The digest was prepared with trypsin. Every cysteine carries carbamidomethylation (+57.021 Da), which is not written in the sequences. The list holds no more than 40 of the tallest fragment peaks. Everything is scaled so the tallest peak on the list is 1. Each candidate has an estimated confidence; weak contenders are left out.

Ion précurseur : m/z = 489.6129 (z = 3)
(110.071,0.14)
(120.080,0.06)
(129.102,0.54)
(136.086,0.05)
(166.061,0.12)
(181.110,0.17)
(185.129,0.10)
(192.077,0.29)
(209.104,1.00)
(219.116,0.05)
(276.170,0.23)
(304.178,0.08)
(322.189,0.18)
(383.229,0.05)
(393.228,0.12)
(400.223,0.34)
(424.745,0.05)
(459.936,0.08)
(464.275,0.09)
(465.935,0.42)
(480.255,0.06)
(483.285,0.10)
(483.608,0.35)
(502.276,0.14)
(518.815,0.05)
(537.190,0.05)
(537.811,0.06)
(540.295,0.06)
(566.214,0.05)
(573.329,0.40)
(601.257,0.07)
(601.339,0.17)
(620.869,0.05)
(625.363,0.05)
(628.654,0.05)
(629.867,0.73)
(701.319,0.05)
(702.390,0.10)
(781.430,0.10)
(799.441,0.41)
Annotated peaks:
209.104 b2+
629.867 y11++
465.935 y12+++
799.441 y7+
573.329 y10++
483.608 p-H2O+++
400.223 y7++
276.170 internal-FK
322.189 b3+
601.339 y5+
181.110 a2+
110.071 immonium H
502.276 y4+
393.228 b4+
702.390 y6+
781.430 y7-H2O+
185.129 internal-IA
483.285 b9++
464.275 y8++
304.178 b3-H2O+
540.295 b5+
537.811 y9++
120.080 immonium F
383.229 b7++
620.869 y11-H2O++
424.745 b8-H2O++
ID: AHIAFKPTVAQQR
ID confidence: 99%
Modified residues: none; Elemental formula: C66H107N21O17; Intensity explained: 79%; Observed mass: 1465.817 Da; Order taken from the database: A10-R13